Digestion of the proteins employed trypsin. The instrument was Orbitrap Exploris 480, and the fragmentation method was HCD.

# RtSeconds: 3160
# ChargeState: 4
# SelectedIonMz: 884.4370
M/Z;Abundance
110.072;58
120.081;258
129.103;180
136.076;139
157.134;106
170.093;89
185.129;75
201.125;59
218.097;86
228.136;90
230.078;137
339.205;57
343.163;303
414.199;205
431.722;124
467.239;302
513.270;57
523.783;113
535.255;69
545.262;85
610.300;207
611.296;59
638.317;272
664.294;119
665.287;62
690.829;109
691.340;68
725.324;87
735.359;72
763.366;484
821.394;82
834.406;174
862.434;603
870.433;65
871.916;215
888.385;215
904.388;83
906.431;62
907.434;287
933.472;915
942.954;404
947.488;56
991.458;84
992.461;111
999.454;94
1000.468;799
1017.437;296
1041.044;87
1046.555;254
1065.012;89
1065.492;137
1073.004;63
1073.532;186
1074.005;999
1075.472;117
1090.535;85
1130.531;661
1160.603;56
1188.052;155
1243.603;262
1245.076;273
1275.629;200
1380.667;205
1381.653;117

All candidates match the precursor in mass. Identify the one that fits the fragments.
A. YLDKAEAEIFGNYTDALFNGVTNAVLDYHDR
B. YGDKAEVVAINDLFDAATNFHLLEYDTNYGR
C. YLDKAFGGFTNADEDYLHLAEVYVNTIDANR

B.

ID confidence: probable, 90%
What each peak is: 110.072 (imm. H), 120.081 (imm. F), 136.076 (imm. Y), 157.134 (int. AI-28), 185.129 (int. AI), 228.136 (int. IN), 230.078 (int. ND), 343.163 (int. IND), 414.199 (int. AIND), 431.722 (b8^2+), 467.239 (b9^2+), 523.783 (b10^2+), 535.255 (b5), 610.300 (y5), 638.317 (b12^2+), 664.294 (b6), 690.829 (y11^2+), 725.324 (y6), 763.366 (b7), 821.394 (y13^2+), 862.434 (b8), 871.916 (y14^2+), 888.385 (y7), 907.434 (y15^2+), 933.472 (b9), 942.954 (y16^2+), 991.458 (y17-18^2+), 1000.468 (y17^2+), 1017.437 (y8), 1046.555 (b10), 1065.492 (y18-17^2+), 1074.005 (y18^2+), 1130.531 (y9), 1160.603 (b11), 1188.052 (y20^2+), 1243.603 (y10), 1245.076 (y21^2+), 1275.629 (b12), 1380.667 (y11)